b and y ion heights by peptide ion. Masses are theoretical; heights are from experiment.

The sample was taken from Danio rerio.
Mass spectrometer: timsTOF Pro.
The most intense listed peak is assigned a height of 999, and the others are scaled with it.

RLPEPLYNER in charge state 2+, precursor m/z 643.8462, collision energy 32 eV
175.1190	440	y1
270.1924	532	b2
304.1616	422	y2
367.2452	458	b3
418.2045	358	y3
496.2878	348	b4
581.2678	431	y4
694.3519	348	y5
706.4246	257	b6
791.4046	999	y6
869.4880	101	b7
920.4472	449	y7
1017.5000	770	y8
1112.5735	202	b9
1130.5841	101	y9

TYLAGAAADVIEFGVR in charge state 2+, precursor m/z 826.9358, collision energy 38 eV
331.2088	94	y3
378.2024	744	b3
449.2395	243	b4
478.2773	72	y4
506.2609	120	b5
577.2980	238	b6
607.3198	404	y5
648.3351	163	b7
719.3723	65	b8
720.4039	15	y6
819.4723	149	y7
834.3992	192	b9
933.4677	14	b10
934.4993	206	y8
1005.5364	999	y9
1046.5516	34	b11
1076.5735	292	y10
1147.6106	37	y11
1175.5942	35	b12
1204.6321	74	y12
1275.6692	17	y13
1322.6627	15	b13
1379.6842	18	b14
1388.7533	14	y14
1478.7526	14	b15

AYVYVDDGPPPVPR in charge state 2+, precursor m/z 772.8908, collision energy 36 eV
235.1077	436	b2
272.1717	368	y2
334.1761	999	b3
468.2929	379	y4
497.2395	247	b4
565.3456	179	y5
596.3079	300	b5
662.3984	158	y6
711.3348	205	b6
719.4199	163	y7
826.3618	68	b7
834.4468	100	y8
883.3832	137	b8
949.4738	126	y9
980.4360	53	b9
1048.5422	100	y10
1174.5415	47	b11
1211.6055	58	y11
1273.6100	110	b12

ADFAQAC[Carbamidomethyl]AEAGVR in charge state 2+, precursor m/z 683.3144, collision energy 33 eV
331.2088	329	y3
334.1397	149	b3
402.2459	211	y4
405.1768	310	b4
531.2885	478	y5
533.2354	348	b5
602.3256	236	y6
604.2726	360	b6
762.3563	999	y7
764.3032	447	b7
833.3934	819	y8
835.3403	81	b8
961.4520	360	y9
1032.4891	496	y10
1035.4200	186	b10
1179.5575	62	y11